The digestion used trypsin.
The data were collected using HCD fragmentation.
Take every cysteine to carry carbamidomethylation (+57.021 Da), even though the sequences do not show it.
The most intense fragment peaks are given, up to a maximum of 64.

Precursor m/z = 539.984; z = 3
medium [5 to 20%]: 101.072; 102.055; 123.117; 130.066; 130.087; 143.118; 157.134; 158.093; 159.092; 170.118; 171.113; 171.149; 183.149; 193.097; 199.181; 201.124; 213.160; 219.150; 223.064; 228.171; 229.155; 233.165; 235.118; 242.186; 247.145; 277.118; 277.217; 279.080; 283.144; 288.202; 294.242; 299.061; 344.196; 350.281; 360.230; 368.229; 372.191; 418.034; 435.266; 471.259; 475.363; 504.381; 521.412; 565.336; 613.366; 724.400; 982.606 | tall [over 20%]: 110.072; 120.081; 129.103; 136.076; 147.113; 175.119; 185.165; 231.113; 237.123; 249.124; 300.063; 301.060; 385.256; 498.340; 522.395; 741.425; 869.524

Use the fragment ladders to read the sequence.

Precursor m/z 539.984 at 3+ works out to 1616.930 Da neutral mass.

y ladder from the C-terminus, baseline water + proton = 19.018:
y1 175.119: +156.101 = R
y2 288.202: +113.083 = L/I
y3 385.256: +97.054 = P
y4 498.340: +113.084 = L/I
y5 613.366: +115.026 = D
y6 741.425: +128.059 = Q
y7 869.524: +128.099 = K
y8 982.606: +113.082 = L/I
Delta (MH+ - last y): 635.33 = a gap, left open

These steps get as far as <635.33>LKQDLPLR, leaving the gaps open. Each L may be isoleucine.

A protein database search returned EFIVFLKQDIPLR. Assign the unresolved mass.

The gap of 635.33 is EFIVF, calculated 635.332.
The whole peptide comes to 1616.929 Da, against 1616.930 measured.

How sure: 99%
Interpreted peaks: Imm-Q 101.072, a1 102.055, Imm-F 120.081, y1-NH3 158.093, y1 175.119, a2 249.124, b2 277.118, y2 288.202, internal FIV 360.230, y3-NH3 368.229, b3-H2O 372.191, y3 385.256, y7²⁺ 435.266, b4-H2O 471.259, y4 498.340, y9²⁺ 565.336, y5 613.366, y6-NH3 724.400, y6 741.425, y7 869.524, y8 982.606